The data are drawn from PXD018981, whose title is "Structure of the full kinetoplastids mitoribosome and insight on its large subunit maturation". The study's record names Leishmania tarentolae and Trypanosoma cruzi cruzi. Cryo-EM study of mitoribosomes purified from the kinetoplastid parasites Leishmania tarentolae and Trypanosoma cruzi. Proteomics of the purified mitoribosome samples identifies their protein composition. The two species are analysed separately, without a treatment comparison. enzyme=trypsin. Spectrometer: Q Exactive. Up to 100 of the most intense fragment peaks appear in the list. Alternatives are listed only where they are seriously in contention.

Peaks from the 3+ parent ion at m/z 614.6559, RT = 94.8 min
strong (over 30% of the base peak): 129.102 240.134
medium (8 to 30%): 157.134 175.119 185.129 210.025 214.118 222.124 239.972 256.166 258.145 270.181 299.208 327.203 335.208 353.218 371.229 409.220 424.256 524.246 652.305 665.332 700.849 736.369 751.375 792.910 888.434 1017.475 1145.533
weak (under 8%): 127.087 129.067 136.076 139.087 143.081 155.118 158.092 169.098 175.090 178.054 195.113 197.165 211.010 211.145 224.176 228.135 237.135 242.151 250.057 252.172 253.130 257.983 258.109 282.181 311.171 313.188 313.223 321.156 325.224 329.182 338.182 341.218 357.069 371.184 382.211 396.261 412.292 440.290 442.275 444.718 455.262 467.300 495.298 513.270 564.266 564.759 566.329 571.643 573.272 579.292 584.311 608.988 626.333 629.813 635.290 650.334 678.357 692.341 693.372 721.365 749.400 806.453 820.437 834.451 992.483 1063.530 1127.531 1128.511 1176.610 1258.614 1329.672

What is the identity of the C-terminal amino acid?
R = arginine.

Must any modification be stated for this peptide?
No, nothing to report.

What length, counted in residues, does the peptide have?
Residues: 16.

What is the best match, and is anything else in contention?
EKLAAAIQEHVQDAYR
Conf.: 0.99

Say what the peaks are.
imm. Y 136.076; AA internal 143.081; LA-CO internal 157.134; y_1-NH3 158.092; y_1 175.119; LA internal 185.129; AAA internal 214.118; VQ internal 228.135; HV internal 237.135; b_2-H2O 240.134; IQ internal 242.151; LAA internal 256.166; QE internal 258.109; b_2 258.145; AIQ internal 313.188; KLA internal 313.223; y_2-NH3 321.156; LAAA internal 327.203; y_2 338.182; b_3-H2O 353.218; b_3 371.229; y_3 409.220; b_4-H2O 424.256; y_7++ 444.718; b_5-H2O 495.298; y_4 524.246; y_9-H2O++ 564.266; y_9-NH3++ 564.759; b_6-H2O 566.329; y_15+++ 571.643; y_9++ 573.272; y_10++ 629.813; y_5 652.305; y_11++ 665.332; y_12-NH3++ 692.341; y_12++ 700.849; y_13++ 736.369; y_6 751.375; y_14++ 792.910; y_7 888.434; y_8 1017.475; y_9-H2O 1127.531; y_9-NH3 1128.511; y_9 1145.533; y_10 1258.614